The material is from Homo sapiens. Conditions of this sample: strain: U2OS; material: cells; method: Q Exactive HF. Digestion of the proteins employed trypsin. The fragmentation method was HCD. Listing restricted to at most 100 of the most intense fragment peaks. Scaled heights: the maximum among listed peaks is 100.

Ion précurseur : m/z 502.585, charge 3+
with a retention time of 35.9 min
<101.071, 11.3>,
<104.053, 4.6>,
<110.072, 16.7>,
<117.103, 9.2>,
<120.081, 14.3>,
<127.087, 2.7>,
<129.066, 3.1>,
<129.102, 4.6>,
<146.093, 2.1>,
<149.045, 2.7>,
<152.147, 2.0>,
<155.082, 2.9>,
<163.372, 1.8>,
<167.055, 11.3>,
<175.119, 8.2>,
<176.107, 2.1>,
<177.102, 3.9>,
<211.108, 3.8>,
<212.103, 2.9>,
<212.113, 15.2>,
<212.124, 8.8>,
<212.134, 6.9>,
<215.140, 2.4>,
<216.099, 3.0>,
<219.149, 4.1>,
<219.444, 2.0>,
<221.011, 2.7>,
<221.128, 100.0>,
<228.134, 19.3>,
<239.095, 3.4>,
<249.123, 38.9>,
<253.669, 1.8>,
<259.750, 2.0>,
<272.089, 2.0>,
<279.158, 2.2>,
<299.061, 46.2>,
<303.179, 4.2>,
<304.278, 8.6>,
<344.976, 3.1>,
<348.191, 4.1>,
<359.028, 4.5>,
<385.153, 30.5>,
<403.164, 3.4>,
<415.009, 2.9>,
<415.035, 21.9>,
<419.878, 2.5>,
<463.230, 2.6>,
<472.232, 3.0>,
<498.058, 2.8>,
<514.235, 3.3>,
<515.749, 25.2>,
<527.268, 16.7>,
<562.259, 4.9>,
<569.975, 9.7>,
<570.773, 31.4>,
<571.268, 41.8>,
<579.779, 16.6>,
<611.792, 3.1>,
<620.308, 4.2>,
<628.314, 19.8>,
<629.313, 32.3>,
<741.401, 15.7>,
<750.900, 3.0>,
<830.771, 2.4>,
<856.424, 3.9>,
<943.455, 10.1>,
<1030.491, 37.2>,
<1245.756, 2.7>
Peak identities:
m/z 175.119: y1 +R
m/z 303.179: y2 +Q
m/z 527.268: y4 +SH
m/z 628.314: y5 +T
m/z 741.401: y6 +L
m/z 856.424: y7 +D
m/z 943.455: y8 +S
m/z 472.232: y8²⁺
m/z 1030.491: y9 +S
m/z 515.749: y9²⁺
m/z 579.779: y10²⁺ +Q
m/z 629.313: y11²⁺ +V
m/z 419.878: y11³⁺
m/z 249.123: b2 +TF
m/z 348.191: b3 +V
m/z 463.230: y8-H2O²⁺
m/z 570.773: y10-H2O²⁺
m/z 571.268: y10-NH3²⁺
m/z 620.308: y11-H2O²⁺
m/z 221.128: a2
m/z 215.140: int LT
m/z 216.099: int QS
m/z 228.134: int VQ
m/z 101.071: imm(Q)
m/z 110.072: imm(H)
m/z 120.081: imm(F)
Best hit: TFVQSSDLTSHQR (prob. 0.99)
Monoisotopic mass: 1504.7270 Da; Bond coverage: 10 of 12; Protein: Zinc finger protein 322 (ZNF322, Q6U7Q0); Position in protein: 79-91; Organism: Homo sapiens